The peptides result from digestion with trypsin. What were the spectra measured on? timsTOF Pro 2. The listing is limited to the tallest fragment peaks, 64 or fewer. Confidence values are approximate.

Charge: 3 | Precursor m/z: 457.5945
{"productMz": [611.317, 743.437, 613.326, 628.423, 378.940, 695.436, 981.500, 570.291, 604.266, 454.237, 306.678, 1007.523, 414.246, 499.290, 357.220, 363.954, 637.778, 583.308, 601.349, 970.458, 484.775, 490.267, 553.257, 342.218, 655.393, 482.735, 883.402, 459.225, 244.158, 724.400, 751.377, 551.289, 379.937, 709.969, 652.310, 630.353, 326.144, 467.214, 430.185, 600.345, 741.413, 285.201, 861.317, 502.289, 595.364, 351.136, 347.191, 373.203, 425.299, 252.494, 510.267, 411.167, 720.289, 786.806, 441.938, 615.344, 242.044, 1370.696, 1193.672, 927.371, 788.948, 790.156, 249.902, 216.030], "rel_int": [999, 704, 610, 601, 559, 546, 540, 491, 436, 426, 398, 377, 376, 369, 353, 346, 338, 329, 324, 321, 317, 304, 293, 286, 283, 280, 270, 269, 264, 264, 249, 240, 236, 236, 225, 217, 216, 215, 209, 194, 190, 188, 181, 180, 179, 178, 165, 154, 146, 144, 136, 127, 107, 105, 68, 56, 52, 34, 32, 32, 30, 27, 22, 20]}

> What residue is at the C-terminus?
Lysine, i.e. K.

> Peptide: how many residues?
11 residues in total.

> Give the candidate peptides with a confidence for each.
KRVDELQQQVK
Confidence in the match: 95%

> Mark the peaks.
285.201 (b2), 357.220 (y3-NH3), 490.267 (b8-H2O++), 499.290 (b4), 502.289 (y4), 611.317 (b5-NH3), 613.326 (y5-NH3), 630.353 (y5), 724.400 (b6-NH3), 741.413 (b6), 743.437 (y6), 970.458 (y8-NH3)

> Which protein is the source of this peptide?
Golgin subfamily A member 5 (GOLGA5, Q8TBA6), residues 405 to 415.

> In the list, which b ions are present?
b2, b4 and b6.